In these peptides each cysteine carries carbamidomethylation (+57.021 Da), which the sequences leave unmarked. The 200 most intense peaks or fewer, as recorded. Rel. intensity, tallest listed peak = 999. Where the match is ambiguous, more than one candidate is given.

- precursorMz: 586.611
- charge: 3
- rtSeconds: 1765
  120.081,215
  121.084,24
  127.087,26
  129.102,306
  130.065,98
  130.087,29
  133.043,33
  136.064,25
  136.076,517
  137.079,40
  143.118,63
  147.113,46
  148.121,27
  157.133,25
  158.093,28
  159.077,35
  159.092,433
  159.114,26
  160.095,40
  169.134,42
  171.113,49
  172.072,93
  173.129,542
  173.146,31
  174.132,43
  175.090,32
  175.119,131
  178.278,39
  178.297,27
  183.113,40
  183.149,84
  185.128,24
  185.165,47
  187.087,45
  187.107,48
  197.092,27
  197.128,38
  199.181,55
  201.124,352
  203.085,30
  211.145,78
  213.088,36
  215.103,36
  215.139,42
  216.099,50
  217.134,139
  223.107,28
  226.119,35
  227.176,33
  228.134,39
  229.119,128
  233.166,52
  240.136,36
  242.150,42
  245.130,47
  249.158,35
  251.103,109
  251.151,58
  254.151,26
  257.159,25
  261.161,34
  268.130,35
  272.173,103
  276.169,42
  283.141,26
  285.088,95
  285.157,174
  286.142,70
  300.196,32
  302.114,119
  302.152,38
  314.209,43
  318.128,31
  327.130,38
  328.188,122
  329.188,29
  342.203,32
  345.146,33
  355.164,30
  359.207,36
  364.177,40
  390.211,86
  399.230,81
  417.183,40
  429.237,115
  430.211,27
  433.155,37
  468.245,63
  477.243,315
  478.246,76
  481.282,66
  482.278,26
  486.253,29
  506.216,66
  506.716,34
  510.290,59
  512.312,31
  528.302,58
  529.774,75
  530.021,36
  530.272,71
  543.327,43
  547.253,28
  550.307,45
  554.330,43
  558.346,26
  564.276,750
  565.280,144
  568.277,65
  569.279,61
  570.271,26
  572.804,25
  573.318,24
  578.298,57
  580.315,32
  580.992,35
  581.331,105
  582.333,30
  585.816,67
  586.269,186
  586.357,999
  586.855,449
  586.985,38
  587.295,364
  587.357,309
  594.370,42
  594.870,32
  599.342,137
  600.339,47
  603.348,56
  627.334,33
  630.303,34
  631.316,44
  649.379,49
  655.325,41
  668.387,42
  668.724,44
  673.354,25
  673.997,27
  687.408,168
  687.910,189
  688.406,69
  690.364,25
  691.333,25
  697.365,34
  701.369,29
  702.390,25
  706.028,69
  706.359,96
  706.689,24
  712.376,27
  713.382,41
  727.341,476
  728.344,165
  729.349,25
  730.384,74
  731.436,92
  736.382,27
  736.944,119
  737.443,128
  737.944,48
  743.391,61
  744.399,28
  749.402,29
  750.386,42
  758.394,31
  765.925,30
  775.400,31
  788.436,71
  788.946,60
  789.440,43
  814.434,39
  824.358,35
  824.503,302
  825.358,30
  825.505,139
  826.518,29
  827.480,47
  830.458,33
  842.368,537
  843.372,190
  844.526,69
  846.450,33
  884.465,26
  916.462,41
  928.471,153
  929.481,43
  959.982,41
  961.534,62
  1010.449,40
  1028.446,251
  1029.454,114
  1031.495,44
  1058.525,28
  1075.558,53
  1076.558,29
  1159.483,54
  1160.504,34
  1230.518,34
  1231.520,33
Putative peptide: SLLDVAMWDYSSNTR (0.99)
Mods: none
Chemical formula: C76H116N20O26S
Monoisotopic mass: 1756.8090 Da
Bonds covered: 13 of 14
From protein: Protein maelstrom homolog (Mael, Q8BVN9)
Residues whose order the peaks leave open: S1-L2
Peak identities:
175.12,y1
276.17,y2
390.21,y3
477.24,y4
564.28,y5
727.34,y6
364.18,y6^2
842.37,y7
1028.45,y8
1159.48,y9
1230.52,y10
201.12,b2
314.21,b3
429.24,b4
528.30,b5
599.34,b6
730.38,b7
916.46,b8
1031.50,b9
158.09,y1-17
547.25,y5-17
355.16,y6-18^2
824.36,y7-18
506.22,y8-17^2
183.11,b2-18
510.29,b5-18
581.33,b6-18
712.38,b7-18
173.13,a2
702.39,a7
143.12,int VA-28
171.11,int VA
175.09,int AM-28
187.11,int DV-28
199.18,int LL-28
203.09,int AM
215.10,int DV
216.10,int NT
223.11,int YS-28
227.18,int LL
229.12,int LD
251.10,int YS
286.14,int DVA
302.11,int WD
302.15,int VAM
318.13,int MW
328.19,int LDV
342.20,int LLD
417.18,int DVAM
433.16,int MWD
136.08,Y immonium
159.09,W immonium
137.08,Y immonium+i
160.10,W immonium+i
174.13,a2+i
329.19,int LDV+i
478.25,y4+i
506.72,y8-17^2+i
565.28,y5+i
582.33,b6-18+i
728.34,y6+i
729.35,y6+2i
825.36,y7-18+i
843.37,y7+i
1029.45,y8+i
1231.52,y10+i

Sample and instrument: The biological material was derived from Mus musculus. Conditions of this sample: material: chromatoid body from testis; genotype: control (Smg6 floxed, Ngn3-Cre negative); extract: DDX4 immunoprecipitation (chromatoid body isolation). Proteins were subjected to digestion with trypsin. Mass spectrometer LTQ Orbitrap Elite, fragmentation HCD.